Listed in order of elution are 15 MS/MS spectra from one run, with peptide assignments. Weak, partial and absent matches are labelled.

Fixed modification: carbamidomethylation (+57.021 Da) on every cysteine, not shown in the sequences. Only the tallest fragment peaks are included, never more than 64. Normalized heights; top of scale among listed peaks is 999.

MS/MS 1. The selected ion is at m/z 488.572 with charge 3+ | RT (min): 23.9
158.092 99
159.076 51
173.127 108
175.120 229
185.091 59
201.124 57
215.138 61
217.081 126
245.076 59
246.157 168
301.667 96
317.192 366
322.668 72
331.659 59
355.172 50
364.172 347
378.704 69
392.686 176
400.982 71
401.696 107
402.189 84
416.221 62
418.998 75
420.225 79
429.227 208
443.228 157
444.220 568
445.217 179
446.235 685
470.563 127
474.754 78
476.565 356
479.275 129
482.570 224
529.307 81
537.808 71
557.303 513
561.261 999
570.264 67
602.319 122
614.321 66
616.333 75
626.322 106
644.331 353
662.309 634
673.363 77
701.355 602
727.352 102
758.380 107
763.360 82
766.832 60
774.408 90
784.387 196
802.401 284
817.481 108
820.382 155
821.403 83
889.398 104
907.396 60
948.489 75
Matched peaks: 175.120 y1 +R; 246.157 y2 +A; 317.192 y3 +A; 446.235 y4 +E; 561.261 y5 +D; 662.309 y6 +T; 331.659 y6 2+; 763.360 y7 +T; 820.382 y8 +G; 907.396 y9 +S; 158.092 b3 2+ +ARS; 444.220 b4 +E; 557.303 b5 +L; 644.331 b6 +S; 322.668 b6 2+; 701.355 b7 +G; 802.401 b8 +T; 889.398 y9-H2O; 626.322 b6-H2O; 784.387 b8-H2O; 443.228 b9-H2O 2+; 416.221 a4; 529.307 a5; 673.363 a7; 774.408 a8; 482.570 p-H2O 3+; 159.076 internal GT; 173.127 internal LS-CO; 201.124 internal LS; 217.081 internal SE; 245.076 internal DE
Putative peptide: ARSELSGTTDEAAR (high, 99%)
Formula: C57H98N20O25
Stretches of unproven order: A1-S3

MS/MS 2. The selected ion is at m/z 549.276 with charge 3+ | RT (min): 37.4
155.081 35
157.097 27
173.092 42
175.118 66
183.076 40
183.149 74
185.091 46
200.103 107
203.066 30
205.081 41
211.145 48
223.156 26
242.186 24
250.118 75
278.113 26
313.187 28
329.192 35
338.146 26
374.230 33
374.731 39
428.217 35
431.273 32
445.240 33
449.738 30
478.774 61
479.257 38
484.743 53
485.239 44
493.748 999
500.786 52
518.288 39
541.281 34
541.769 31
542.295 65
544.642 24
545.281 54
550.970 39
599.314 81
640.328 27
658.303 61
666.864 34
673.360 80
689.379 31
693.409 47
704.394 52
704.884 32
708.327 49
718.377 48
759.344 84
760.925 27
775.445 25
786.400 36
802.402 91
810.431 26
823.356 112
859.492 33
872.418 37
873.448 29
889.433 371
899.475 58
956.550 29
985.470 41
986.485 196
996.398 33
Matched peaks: 175.118 y1 +R; 200.103 b2 +AQ; 802.402 b7; 889.433 b8 +S; 986.485 b9 +P; 183.076 b2-NH3
Putative peptide: AQEVFLNSPLQEDR (very low, 30%) or something else (medium, 70%)

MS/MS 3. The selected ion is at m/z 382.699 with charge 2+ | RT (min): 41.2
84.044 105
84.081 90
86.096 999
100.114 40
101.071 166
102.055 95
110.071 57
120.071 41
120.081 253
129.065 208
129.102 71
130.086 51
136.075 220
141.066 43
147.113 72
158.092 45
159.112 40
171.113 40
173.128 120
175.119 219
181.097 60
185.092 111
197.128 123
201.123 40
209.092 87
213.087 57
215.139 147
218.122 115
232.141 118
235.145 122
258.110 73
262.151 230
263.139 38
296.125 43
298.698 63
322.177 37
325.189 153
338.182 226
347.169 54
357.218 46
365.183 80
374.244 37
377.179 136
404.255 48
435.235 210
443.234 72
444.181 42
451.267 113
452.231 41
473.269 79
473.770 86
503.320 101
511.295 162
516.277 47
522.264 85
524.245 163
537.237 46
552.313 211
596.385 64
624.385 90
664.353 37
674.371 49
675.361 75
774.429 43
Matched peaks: none made
Putative peptide: unidentified

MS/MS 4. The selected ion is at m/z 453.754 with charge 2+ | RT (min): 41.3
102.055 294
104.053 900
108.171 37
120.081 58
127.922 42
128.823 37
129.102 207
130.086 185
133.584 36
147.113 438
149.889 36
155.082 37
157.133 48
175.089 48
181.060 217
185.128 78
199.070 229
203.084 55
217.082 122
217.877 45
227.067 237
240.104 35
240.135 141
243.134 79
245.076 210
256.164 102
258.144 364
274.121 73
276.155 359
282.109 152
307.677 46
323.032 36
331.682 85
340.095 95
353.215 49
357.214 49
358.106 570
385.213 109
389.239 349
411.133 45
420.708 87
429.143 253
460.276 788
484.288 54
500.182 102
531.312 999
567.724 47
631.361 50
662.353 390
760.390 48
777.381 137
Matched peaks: 147.113 y1 +K; 276.155 y2 +E; 385.213 b3 +RLD; 484.288 b4 +V; 631.361 b5 +F; 760.390 b6 +E; 129.102 y1-H2O; 130.086 y1-NH3; 258.144 y2-H2O; 102.055 immonium E; 120.081 immonium F
Putative peptide: RLDVFEK (very low, 30%) or something else (medium, 70%)
Probable co-eluting peptide: EDMAALEK, charge 2, m/z 453.71; its peaks: 245.076 b2; 389.239 y3; 460.276 y4; 531.312 y5; 662.353 y6; 777.381 y7

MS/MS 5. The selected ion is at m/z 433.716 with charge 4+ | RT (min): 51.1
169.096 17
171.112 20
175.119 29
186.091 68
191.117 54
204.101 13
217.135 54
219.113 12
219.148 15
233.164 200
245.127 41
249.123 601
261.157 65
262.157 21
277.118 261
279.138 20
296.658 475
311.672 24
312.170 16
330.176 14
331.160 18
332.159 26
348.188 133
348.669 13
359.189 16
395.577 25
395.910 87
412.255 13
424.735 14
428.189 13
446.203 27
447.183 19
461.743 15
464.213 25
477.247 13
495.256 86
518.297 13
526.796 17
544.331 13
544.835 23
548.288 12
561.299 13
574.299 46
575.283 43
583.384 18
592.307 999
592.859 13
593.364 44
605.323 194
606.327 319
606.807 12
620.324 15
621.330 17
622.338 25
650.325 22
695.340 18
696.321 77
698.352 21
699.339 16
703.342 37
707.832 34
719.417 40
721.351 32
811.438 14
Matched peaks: 175.119 y1 +R; 561.299 y4 +EEK; 698.352 y5 +H; 811.438 y6 +L; 526.796 y8 2+ +LQ; 606.807 y9 2+ +C; 650.325 y10 2+ +S; 707.832 y11 2+ +D; 219.113 b2 +AF; 461.743 y7-NH3 2+; 699.339 y11-NH3 2+; 191.117 a2
Putative peptide: AFVDSCLQLHEEKR (fairly high, 90%)
Formula: C74H118N22O24S
Stretches of unproven order: A1-F2, L7-Q8, E11-K13
Probable co-eluting peptide: FEPFSNK, charge 2, m/z 434.71; its peaks: 277.118 b2; 348.188 y3; 495.256 y4; 592.307 y5; 721.351 y6

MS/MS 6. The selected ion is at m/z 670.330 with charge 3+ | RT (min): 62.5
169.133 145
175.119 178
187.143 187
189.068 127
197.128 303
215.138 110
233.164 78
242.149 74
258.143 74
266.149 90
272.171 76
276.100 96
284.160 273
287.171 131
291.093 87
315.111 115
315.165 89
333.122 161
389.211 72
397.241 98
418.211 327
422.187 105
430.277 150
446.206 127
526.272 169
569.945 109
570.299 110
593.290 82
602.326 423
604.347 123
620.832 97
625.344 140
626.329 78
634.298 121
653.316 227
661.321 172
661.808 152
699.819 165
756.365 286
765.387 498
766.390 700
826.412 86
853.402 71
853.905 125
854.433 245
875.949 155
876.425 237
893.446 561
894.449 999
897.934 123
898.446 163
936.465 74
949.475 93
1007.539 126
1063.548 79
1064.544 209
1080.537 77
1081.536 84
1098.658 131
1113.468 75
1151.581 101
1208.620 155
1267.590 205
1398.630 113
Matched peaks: none made
Putative peptide: unassigned
Seems to contain ions of: MGSGIQYGDAALR, charge 2, m/z 669.82; its peaks: 175.119 y1; 189.068 b2; 276.100 b3; 333.122 b4; 430.277 y4; 446.206 b5; 602.326 y6; 765.387 y7; 893.446 y8; 1063.548 y10

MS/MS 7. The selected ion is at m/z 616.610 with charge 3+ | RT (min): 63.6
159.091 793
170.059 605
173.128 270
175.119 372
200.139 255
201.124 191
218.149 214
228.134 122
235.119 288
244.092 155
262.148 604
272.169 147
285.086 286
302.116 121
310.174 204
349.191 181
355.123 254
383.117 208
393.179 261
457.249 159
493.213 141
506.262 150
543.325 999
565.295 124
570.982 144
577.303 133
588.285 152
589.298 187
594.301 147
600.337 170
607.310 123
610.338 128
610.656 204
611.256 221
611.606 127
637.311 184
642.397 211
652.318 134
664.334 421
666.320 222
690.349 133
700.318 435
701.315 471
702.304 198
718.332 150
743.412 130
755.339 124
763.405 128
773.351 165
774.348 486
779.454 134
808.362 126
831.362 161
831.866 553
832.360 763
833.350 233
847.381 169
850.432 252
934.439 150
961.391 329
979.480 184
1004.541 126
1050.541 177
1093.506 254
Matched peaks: none made
Putative peptide: not identified

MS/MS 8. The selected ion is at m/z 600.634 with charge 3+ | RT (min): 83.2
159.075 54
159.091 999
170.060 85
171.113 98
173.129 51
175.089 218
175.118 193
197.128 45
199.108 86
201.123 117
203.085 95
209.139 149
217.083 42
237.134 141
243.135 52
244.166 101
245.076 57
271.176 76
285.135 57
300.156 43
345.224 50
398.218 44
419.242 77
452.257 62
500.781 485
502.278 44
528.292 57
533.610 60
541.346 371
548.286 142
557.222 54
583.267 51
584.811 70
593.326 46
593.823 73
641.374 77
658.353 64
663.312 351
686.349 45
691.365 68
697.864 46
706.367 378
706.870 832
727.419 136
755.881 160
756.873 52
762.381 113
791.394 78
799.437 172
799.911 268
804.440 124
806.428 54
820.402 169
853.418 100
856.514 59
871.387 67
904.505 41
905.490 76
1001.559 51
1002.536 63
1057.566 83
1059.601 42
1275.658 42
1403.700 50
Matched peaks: none made
Putative peptide: no confident match
Seems to contain ions of: IKLETVDPTYIFHPK, charge 3, m/z 601.00; its peaks: 244.166 y2; 528.292 y4; 641.374 y5; 804.440 y6; 905.490 y7; 1002.536 y8

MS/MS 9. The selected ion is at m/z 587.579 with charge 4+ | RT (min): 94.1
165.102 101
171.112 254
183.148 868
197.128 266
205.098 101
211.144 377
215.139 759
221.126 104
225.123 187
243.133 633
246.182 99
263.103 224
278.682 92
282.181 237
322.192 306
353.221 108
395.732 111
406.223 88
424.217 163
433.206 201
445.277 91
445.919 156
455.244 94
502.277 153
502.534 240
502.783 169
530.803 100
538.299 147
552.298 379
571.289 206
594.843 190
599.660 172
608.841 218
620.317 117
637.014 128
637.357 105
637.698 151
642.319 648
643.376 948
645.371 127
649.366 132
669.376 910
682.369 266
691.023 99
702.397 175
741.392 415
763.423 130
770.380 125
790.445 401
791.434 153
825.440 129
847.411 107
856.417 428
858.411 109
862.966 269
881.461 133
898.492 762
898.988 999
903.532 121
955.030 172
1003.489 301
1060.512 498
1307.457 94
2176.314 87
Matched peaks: 246.182 y2 +VK; 445.277 y4 +AQ; 643.376 y6 +PT; 322.192 y6 2+; 790.445 y7 +F; 395.732 y7 2+; 903.532 y8 +L; 649.366 y11 2+ +KEH; 763.423 y13 2+ +LD; 862.966 y15 2+ +AQ; 898.492 y16 2+ +A; 955.030 y17 2+ +I; 637.014 y17 3+; 669.376 y18 3+ +P; 702.397 y19 3+ +V; 243.133 b2 +EL; 225.123 b2-H2O; 215.139 a2; 282.181 internal PIA; 353.221 internal PIAA; 898.988 y16 2+ 13C
Putative peptide: ELVPIAAQLDKEHLFPTAQVK (high, 99%)
Formula: C108H175N27O31
Stretches of unproven order: E1-L2, A7-Q8, L9-D10, K11-H13, P16-T17, A18-Q19, V20-K21
Probable co-eluting peptide: LGFDVAFNYK, charge 2, m/z 587.30; its peaks: 171.112 b2; 424.217 y3; 433.206 b4; 571.289 y4; 741.392 y6; 856.417 y7; 1003.489 y8; 1060.512 y9

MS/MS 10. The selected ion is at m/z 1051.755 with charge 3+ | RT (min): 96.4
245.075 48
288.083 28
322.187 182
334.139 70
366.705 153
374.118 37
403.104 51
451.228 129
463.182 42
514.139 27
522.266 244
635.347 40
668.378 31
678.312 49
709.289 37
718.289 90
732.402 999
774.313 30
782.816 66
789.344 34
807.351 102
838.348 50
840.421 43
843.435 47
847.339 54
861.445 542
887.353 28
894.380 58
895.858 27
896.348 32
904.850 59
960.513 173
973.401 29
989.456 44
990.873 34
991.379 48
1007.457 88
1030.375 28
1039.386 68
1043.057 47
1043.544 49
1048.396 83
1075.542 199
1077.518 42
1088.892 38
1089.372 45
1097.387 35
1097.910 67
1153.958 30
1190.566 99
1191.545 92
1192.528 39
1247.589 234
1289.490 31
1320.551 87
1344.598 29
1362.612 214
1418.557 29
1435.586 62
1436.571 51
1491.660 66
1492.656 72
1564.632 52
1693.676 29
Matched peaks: none made
Putative peptide: unknown

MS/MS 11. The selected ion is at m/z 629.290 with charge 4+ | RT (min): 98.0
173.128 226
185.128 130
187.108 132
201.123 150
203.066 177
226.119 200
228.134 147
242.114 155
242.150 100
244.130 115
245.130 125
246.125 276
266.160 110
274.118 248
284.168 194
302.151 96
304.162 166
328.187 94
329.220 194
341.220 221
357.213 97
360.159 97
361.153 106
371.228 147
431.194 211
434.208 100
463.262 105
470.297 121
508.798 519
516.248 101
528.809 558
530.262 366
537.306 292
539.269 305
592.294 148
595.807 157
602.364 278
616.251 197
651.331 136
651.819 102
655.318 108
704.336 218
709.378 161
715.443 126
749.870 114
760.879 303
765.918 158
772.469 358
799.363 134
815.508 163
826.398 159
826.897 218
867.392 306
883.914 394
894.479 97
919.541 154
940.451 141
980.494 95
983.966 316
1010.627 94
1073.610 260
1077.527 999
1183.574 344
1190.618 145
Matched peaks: 284.168 y2 +HK; 1183.574 y10; 592.294 y10 2+; 704.336 y12 2+ +SH; 760.879 y13 2+ +L; 826.398 y14 2+ +M; 883.914 y15 2+ +D; 940.451 y16 2+ +L; 983.966 y17 2+ +S; 274.118 b2 +IC; 361.153 b3 +S; 266.160 y2-H2O; 651.819 y11-H2O 2+; 616.251 b5-H2O; 246.125 a2; 360.159 internal LDM; 826.897 y14 2+ 13C
Putative peptide: ICSWSLDMLSHPQDSMELVHK at M+1 (fairly high, 90%)
Formula: C108H169N29O34S3
Stretches of unproven order: I1-C2, S10-H11, P12-V19, H20-K21
Probable co-eluting peptide: VSGILVQLPLPDHVDER, charge 3, m/z 629.68; its peaks: 187.108 b2; 244.130 b3; 304.162 y2; 357.213 b4; 470.297 b5; 655.318 y5; 867.392 y7; 1077.527 y9; 1190.618 y10

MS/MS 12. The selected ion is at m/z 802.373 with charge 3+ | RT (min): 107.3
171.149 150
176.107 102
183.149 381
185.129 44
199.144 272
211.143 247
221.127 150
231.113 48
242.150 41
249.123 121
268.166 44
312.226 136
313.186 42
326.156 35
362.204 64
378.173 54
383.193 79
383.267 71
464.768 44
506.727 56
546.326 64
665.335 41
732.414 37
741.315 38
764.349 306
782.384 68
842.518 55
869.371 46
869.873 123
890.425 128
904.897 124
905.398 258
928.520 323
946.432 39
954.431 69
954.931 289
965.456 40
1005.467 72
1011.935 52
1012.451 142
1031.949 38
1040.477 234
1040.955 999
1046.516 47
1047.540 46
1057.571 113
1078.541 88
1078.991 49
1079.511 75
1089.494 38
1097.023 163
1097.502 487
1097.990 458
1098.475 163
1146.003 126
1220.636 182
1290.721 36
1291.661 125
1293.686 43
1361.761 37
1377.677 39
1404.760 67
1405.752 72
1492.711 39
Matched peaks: 665.335 y5; 965.456 y7 +YH; 1078.541 y8 +L; 1377.677 y11 +ADI; 1492.711 y12 +D; 782.384 y13 2+ +A; 890.425 y15 2+ +SE; 954.931 y16 2+ +E; 1005.467 y17 2+ +T; 1078.991 y18 2+ +F; 249.123 b2 +FT; 946.432 y16-NH3 2+; 231.113 b2-H2O; 378.173 b3-H2O; 221.127 a2
Putative peptide: FTFTESEADADILYHFSHFK (fairly high, 90%)
Formula: C113H153N25O34
Stretches of unproven order: F1-T2, S6-E7, A10-I12, Y14-H15, F16-K20

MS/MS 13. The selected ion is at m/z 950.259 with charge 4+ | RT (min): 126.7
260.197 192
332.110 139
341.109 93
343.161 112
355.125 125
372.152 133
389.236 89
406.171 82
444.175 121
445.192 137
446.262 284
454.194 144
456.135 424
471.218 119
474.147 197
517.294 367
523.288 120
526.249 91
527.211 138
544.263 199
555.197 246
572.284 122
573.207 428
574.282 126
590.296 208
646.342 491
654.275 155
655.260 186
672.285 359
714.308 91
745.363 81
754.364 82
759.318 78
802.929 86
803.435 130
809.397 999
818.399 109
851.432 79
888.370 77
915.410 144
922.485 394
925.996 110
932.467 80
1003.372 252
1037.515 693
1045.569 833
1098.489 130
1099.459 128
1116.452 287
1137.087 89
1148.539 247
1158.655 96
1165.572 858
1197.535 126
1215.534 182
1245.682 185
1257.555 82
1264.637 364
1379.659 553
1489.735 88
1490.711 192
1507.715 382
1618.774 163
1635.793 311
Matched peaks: 1045.569 y10; 523.288 y10 2+; 1158.655 y11 +L; 1245.682 y12 +S; 406.171 b4; 590.296 b6 +LA; 818.399 y8-NH3; 572.284 b6-H2O; 925.996 b19-H2O 2+
Putative peptide: NSFGLAPAAPLQVHAPLSPNQTVELSLPLNTVGSVMK (low, 60%) or something else (low, 40%)

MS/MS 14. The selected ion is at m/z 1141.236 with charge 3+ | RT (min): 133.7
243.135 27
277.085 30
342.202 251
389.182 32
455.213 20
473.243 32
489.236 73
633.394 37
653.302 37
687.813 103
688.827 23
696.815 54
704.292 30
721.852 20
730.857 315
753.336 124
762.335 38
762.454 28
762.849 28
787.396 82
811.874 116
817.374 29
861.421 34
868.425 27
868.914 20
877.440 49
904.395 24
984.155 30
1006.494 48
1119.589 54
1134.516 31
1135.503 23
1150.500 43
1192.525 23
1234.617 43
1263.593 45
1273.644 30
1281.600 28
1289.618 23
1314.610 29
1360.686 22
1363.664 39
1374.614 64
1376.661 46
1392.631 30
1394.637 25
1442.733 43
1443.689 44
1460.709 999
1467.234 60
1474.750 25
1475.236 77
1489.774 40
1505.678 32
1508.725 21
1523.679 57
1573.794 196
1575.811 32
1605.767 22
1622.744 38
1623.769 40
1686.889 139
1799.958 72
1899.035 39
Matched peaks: 633.394 y6; 1006.494 y9 +EDE; 1119.589 y10 +I; 1234.617 y11 +D; 1363.664 y12 +E; 1460.709 y13 +P; 730.857 y13 2+; 1573.794 y14 +L; 787.396 y14 2+; 1686.889 y15 +L; 1799.958 y16 +I; 1899.035 y17 +V; 1467.234 y26 2+; 342.202 b3 +VLE; 489.236 b4 +M[Oxidation]; 1192.525 b10; 1392.631 b12 +LS; 1523.679 b13 +M; 1622.744 b14 +V; 1443.689 y13-NH3; 721.852 y13-H2O 2+; 1374.614 b12-H2O; 1505.678 b13-H2O; 243.135 internal LE; 277.085 internal EM[Oxidation]; 389.182 internal PYQ; 455.213 internal LPED; 704.292 internal PYQGEE
Putative peptide: VLEM[Oxidation]PYQGEELSMVILLPEDIEDESTGLKK (low, 55%) or VLEMPYQGEELSM[Oxidation]VILLPEDIEDESTGLKK (very low, 35%)

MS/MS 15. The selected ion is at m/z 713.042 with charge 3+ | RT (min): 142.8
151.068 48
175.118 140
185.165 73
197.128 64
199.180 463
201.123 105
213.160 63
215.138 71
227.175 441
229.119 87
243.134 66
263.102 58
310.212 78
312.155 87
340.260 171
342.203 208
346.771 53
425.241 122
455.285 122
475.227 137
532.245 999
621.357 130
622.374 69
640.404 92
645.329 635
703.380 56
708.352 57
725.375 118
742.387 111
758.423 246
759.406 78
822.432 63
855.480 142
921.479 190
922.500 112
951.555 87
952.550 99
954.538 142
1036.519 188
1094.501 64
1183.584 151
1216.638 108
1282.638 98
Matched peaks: 175.118 y1 +R; 475.227 y4 +NAD; 532.245 y5 +G; 645.329 y6 +I; 758.423 y7 +L; 921.479 y8 +Y; 1036.519 y9 +D; 1183.584 y10 +F; 1282.638 y11 +V; 227.175 b2 +LL; 342.203 b3 +D; 455.285 b4 +I; 855.480 b8; 954.538 b9 +V; 1216.638 b11 +FD; 199.180 a2; 201.123 internal LD-CO; 229.119 internal LD; 263.102 internal FD
Putative peptide: LLDIIDTAVFDYLIGNADR (high, 99%)
Formula: C97H153N23O31
Stretches of unproven order: I5-A8, N16-D18

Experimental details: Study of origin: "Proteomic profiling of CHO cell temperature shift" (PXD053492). Material from Cricetulus griseus was analysed. Cells were lysed in RIPA buffer with sonication, then digested with trypsin by semi-automated SP3. Peptides were separated by nano C18 reversed-phase LC with a 150 min gradient and analysed by Orbitrap DDA (top 20 HCD) in positive mode. Experimental condition: strain: CHO-K1 (monoclonal antibody producing); material: cells; medium: SFM-II; treatment: 37 °C (no shift). The digesting enzyme was trypsin. The peptide ions were fragmented by HCD; the mass spectrometer was Orbitrap Eclipse.